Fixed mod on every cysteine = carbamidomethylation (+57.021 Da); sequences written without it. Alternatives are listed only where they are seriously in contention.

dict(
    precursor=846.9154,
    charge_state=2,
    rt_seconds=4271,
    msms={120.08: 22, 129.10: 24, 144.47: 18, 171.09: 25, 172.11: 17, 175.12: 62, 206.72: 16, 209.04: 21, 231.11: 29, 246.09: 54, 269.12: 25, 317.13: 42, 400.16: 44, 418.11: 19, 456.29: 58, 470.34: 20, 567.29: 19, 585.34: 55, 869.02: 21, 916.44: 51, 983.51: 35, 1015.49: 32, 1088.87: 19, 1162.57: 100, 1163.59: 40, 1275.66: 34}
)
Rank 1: MNATIFVTDDEPAIR - 0.99
Formula: C73H117N19O25S | Bond coverage: 9 of 14 | From protein: Acetoacetate metabolism regulatory protein AtoC (atoC, A0A0K2GF92) | Residues: 1-15 | Stretches of unproven order: M1-N2, T8-D10, P12-I14
Marked peaks: 1162.57 y10; 175.12 y1; 456.29 y4; 585.34 y5; 246.09 b2; 916.44 y8; 400.16 b4-H2O; 317.13 b3; 1275.66 y11; 1015.49 y9; 120.08 F immonium

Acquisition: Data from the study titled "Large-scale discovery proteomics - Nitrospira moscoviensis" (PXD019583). Taxon: Nitrospira moscoviensis. Sample details: run type: fraction series; strain: M-1; genome: NZ_CP011801.1; material: cells; medium: NOB mineral salts medium with nitrite; setting: membrane bioreactor, steady state; extract: soluble protein fraction, high pH reversed-phase fractionated; fraction: high pH fraction 4. Cleavage enzyme: trypsin. For these measurements the instrument was Q Exactive.